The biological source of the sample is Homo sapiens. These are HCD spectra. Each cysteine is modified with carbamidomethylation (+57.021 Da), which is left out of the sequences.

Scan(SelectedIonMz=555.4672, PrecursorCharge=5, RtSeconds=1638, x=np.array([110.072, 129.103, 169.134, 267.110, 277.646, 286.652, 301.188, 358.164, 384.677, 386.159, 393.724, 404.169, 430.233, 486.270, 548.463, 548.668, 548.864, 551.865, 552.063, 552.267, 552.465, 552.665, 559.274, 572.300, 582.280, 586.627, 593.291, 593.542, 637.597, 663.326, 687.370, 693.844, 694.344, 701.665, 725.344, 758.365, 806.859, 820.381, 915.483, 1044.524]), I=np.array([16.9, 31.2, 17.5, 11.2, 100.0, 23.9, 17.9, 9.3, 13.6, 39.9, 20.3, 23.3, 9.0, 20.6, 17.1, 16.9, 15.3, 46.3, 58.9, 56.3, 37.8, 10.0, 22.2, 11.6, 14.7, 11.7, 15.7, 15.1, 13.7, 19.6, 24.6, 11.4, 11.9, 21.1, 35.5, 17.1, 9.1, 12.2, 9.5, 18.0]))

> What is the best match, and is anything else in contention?
EHHPVADTENKENEVEEVKEEGPK
Est. probability: 99%
Other candidates: none in contention

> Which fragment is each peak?
110.072 immonium H
129.103 y1-H2O
267.110 b2
301.188 y3
358.164 EVE internal
384.677 b7-H2O++
386.159 b3-H2O
393.724 y7++
404.169 b3
430.233 y4
551.865 p-H2O^5
552.063 p-NH3^5
552.267 p-NH3^5 isotope
552.465 p-NH3^5 2nd isotope
552.665 p-NH3^5 3rd isotope
559.274 y5
572.300 y10++
582.280 b5-H2O
586.627 y15+++
663.326 y17+++
687.370 y6
693.844 y12++
694.344 y12++ isotope
701.665 y18+++
725.344 y19+++
758.365 y13++
806.859 b14-H2O++
915.483 y8
1044.524 y9

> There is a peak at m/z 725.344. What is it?
m/z 725.344, ion y19+++, the last 19 residues (ADTENKENEVEEVKEEGPK), charge 3+.

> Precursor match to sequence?
The calculated value is m/z 555.4640, and the resulting error is +5.7 ppm.